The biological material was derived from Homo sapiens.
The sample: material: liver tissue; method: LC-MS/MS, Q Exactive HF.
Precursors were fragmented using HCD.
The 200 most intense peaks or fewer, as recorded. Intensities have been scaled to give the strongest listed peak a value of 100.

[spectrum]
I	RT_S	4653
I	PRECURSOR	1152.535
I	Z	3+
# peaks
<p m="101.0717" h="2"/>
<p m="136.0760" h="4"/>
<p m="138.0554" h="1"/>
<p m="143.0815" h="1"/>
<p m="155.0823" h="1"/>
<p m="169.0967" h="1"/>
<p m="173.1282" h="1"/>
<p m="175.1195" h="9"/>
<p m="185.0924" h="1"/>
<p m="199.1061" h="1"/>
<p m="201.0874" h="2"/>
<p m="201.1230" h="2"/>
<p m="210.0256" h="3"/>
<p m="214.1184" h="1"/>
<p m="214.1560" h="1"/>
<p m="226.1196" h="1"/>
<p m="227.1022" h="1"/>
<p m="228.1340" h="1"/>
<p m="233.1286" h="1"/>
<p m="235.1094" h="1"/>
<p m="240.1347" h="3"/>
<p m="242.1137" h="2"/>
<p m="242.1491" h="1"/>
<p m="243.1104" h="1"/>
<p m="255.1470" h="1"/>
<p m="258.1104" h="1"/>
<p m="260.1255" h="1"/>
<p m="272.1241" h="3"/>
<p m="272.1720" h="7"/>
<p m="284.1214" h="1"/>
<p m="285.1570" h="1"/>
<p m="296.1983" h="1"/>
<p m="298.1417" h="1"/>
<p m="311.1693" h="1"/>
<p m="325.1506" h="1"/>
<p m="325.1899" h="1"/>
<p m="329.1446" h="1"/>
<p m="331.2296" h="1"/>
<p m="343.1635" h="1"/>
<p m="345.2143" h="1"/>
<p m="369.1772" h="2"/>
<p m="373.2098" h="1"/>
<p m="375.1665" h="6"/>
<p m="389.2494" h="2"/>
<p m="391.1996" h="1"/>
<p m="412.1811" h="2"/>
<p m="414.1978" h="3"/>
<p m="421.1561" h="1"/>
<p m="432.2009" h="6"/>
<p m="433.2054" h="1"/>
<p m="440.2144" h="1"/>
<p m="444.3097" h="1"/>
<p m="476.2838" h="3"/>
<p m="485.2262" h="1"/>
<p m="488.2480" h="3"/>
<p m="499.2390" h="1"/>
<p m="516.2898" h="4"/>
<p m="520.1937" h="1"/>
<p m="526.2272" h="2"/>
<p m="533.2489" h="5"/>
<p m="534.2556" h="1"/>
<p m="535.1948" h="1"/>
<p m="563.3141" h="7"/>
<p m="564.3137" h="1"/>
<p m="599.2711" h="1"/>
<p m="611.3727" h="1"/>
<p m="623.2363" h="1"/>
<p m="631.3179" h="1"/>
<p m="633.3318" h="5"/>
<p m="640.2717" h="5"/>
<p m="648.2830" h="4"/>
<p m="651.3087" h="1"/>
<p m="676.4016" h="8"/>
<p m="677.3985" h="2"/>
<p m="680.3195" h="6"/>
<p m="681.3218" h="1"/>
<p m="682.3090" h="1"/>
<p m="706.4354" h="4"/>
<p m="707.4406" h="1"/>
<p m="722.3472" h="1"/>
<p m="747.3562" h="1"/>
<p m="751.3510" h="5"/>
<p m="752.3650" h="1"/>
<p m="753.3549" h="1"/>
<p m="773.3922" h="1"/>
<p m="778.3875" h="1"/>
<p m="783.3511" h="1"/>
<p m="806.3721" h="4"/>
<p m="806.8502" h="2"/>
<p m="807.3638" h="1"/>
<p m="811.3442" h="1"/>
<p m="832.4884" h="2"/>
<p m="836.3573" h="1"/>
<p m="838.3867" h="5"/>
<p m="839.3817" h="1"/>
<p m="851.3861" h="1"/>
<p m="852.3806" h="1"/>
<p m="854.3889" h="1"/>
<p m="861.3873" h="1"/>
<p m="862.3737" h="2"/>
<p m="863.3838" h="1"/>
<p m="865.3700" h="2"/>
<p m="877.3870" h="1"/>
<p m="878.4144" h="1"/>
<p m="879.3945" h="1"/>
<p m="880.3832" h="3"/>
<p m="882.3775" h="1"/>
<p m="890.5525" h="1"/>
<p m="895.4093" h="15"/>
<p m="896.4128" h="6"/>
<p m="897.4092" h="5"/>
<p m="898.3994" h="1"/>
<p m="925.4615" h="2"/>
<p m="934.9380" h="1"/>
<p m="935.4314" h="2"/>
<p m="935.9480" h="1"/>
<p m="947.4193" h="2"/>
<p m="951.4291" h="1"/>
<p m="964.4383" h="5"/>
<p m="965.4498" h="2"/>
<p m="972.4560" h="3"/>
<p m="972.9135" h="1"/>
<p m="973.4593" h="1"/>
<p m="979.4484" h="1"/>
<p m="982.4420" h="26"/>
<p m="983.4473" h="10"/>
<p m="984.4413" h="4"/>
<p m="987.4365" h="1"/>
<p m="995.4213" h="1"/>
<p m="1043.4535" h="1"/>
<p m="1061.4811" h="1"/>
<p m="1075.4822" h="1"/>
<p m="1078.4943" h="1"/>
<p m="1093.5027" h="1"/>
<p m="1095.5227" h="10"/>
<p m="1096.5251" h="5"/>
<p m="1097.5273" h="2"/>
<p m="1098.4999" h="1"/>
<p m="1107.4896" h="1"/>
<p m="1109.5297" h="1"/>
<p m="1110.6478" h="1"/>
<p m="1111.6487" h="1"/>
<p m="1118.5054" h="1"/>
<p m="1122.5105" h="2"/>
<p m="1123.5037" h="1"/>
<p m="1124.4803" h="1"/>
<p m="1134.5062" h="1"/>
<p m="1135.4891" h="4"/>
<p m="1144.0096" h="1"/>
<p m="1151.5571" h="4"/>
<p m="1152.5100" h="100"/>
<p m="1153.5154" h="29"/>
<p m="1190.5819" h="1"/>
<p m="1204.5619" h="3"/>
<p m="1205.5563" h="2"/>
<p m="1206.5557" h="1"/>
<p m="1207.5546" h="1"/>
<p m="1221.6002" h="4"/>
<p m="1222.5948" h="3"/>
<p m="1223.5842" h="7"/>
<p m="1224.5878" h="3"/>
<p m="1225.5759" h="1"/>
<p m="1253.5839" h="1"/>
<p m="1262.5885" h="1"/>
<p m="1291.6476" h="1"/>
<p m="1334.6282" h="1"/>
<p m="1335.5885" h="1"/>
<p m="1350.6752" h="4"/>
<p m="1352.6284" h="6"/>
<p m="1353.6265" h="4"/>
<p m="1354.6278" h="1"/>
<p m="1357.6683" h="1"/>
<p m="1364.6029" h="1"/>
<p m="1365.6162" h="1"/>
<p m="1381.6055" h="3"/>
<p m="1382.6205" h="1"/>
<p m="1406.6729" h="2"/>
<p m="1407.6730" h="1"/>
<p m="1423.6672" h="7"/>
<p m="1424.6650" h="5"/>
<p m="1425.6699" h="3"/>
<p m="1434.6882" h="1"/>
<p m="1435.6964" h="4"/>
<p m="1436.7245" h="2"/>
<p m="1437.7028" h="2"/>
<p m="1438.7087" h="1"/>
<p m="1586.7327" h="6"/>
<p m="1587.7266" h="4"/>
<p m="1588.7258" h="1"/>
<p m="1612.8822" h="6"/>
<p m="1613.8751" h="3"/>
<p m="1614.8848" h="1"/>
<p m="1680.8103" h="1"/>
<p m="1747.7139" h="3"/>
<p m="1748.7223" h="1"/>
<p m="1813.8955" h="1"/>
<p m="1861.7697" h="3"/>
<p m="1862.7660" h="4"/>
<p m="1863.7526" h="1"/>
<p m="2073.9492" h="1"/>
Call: GSLPEGQNNPQVC[Carbamidomethyl]PYNLYAEQLSGSAFTC[Carbamidomethyl]PR with an M+1 precursor - good
Formula: C148H224N42O50S2 | Protein: Homogentisate 1,2-dioxygenase (HGD, Q93099) | Residues: 23-53 | Measured neutral mass: 3454.583 Da (M+1 peak)
Annotation:
* 175.1195 = y1 +R
* 272.1720 = y2 +P
* 432.2009 = y3 +C[Carbamidomethyl]
* 533.2489 = y4 +T
* 680.3195 = y5 +F
* 751.3510 = y6 +A
* 838.3867 = y7 +S
* 895.4093 = y8 +G
* 982.4420 = y9 +S
* 1095.5227 = y10 +L
* 1223.5842 = y11 +Q
* 1352.6284 = y12 +E
* 1423.6672 = y13 +A
* 1586.7327 = y14 +Y
* 2073.9492 = y18
* 783.3511 = b8
* 1122.5105 = b11 +NPQ
* 1221.6002 = b12 +V
* 1381.6055 = b13 +C[Carbamidomethyl]
* 255.1470 = y2-NH3
* 877.3870 = y8-H2O
* 964.4383 = y9-H2O
* 1078.4943 = y10-NH3
* 1334.6282 = y12-H2O
* 1335.5885 = y12-NH3
* 240.1347 = b3-H2O
* 651.3087 = b7-H2O
* 879.3945 = b9-H2O
* 880.3832 = b9-NH3
* 1204.5619 = b12-NH3
* 1364.6029 = b13-NH3
* 1353.6265 = a13
* 173.1282 = internal SL-CO
* 199.1061 = internal PE-CO
* 201.0874 = internal AE
* 201.1230 = internal SL
* 214.1560 = internal QL-CO
* 226.1196 = internal PQ
* 227.1022 = internal PE
* 228.1340 = internal QV
* 235.1094 = internal YA
* 242.1491 = internal QL
* 243.1104 = internal QN
* 258.1104 = internal EQ
* 325.1899 = internal PQV
* 329.1446 = internal AEQ
* 375.1665 = internal PYN
* 391.1996 = internal YNL
* 412.1811 = internal PEGQ
* 421.1561 = internal C[Carbamidomethyl]PY
* 488.2480 = internal PYNL
* 526.2272 = internal PEGQN
* 535.1948 = internal C[Carbamidomethyl]PYN
* 640.2717 = internal PEGQNN
* 722.3472 = internal PYNLYA
* 101.0717 = imm. Q
* 136.0760 = imm. Y
* 433.2054 = y3 13C
* 534.2556 = y4 13C
* 681.3218 = y5 13C
* 896.4128 = y8 13C
* 897.4092 = y8 13C2
* 965.4498 = y9-H2O 13C
* 983.4473 = y9 13C
* 1096.5251 = y10 13C
* 1097.5273 = y10 13C2
* 1205.5563 = b12-NH3 13C
* 1206.5557 = b12-NH3 13C2
* 1207.5546 = b12-NH3 13C3
* 1222.5948 = b12 13C
* 1224.5878 = y11 13C
* 1354.6278 = a13 13C
* 1365.6162 = b13-NH3 13C
* 1382.6205 = b13 13C
* 1424.6650 = y13 13C
* 1425.6699 = y13 13C2
* 1587.7266 = y14 13C
* 1588.7258 = y14 13C2